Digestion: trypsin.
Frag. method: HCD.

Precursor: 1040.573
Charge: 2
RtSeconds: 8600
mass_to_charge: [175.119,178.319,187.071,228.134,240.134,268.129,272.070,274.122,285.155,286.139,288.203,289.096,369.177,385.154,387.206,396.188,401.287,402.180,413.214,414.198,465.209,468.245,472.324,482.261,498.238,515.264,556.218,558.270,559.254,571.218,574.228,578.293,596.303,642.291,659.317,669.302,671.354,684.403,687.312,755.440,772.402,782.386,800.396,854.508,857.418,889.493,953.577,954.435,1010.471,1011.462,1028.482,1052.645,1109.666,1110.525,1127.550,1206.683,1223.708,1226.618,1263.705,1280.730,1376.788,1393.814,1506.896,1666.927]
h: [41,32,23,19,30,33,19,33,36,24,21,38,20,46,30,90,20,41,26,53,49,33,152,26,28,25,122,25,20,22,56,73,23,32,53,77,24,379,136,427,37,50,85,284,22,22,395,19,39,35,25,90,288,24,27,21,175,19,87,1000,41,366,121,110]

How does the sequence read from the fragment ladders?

Precursor (2+) at m/z 1040.573: neutral mass 2079.131 Da.

y-ion series, C-terminus onward, starting at 19.018 (water plus a proton):
y1 175.119: +156.101 = R
y2 288.203: +113.084 = L/I
y3 401.287: +113.084 = L/I
y4 472.324: +71.037 = A
y6 684.403: +212.079 = a gap that fits D + P (order open)
y7 755.440: +71.037 = A
y8 854.508: +99.068 = V
y9 953.577: +99.069 = V
y10 1052.645: +99.068 = V
y11 1109.666: +57.021 = G
y12 1223.708: +114.042 = N
y13 1280.730: +57.022 = G
y14 1393.814: +113.084 = L/I
y15 1506.896: +113.082 = L/I
y16 1666.927: +160.031 = C(+57.02)
Final y -> MH+: 413.21 = an open gap

From the N-terminus, the b series, with one proton (1.007) as its origin:
b? 187.071: +186.064 = a gap that fits W, or A + D, or E + G (order open)
b? 286.139: +99.068 = V
b? 414.198: +128.059 = Q
b? 574.228: +160.030 = C(+57.02)
b? 687.312: +113.084 = L/I
b? 800.396: +113.084 = L/I
b? 857.418: +57.022 = G
b? 1028.482: +171.064 = a gap that fits G + N (order open)
b? 1127.550: +99.068 = V
b? 1226.618: +99.068 = V

So far the sequence reads (186.064 Da)VQC(+57.02)LLGNGVVVA(212.079 Da)ALLR, with masses in place of the unread parts. L stands for leucine or isoleucine, which have the same mass.

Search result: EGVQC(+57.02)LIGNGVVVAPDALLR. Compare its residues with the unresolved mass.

186.064 Da is EG, whose residues add up to 186.064.
212.079 Da is PD, whose residues add up to 212.080.
Peptide mass: 2079.115 Da (calculated).

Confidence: 0.90
What each peak is: 175.119: y1, 288.203: y2, 401.287: y3, 472.324: y4, 684.403: y6, 755.440: y7, 854.508: y8, 953.577: y9, 1052.645: y10, 1109.666: y11, 1223.708: y12, 1280.730: y13, 1393.814: y14, 1506.896: y15, 1666.927: y16, 187.071: b2, 286.139: b3, 414.198: b4, 574.228: b5, 687.312: b6, 800.396: b7, 857.418: b8, 1028.482: b10, 1127.550: b11, 1226.618: b12, 1206.683: y12-NH3, 1263.705: y13-NH3, 1376.788: y14-NH3, 268.129: b3-H2O, 396.188: b4-H2O, 556.218: b5-H2O, 669.302: b6-H2O, 782.386: b7-H2O, 954.435: b9-NH3, 1010.471: b10-H2O, 1011.462: b10-NH3, 1110.525: b11-NH3, 659.317: a6, 772.402: a7, 228.134: internal VQ, 274.122: internal C(+57.02)L, 285.155: internal GVQ, 289.096: internal QC(+57.02), 387.206: internal C(+57.02)LI, 402.180: internal QC(+57.02)L, 515.264: internal QC(+57.02)LI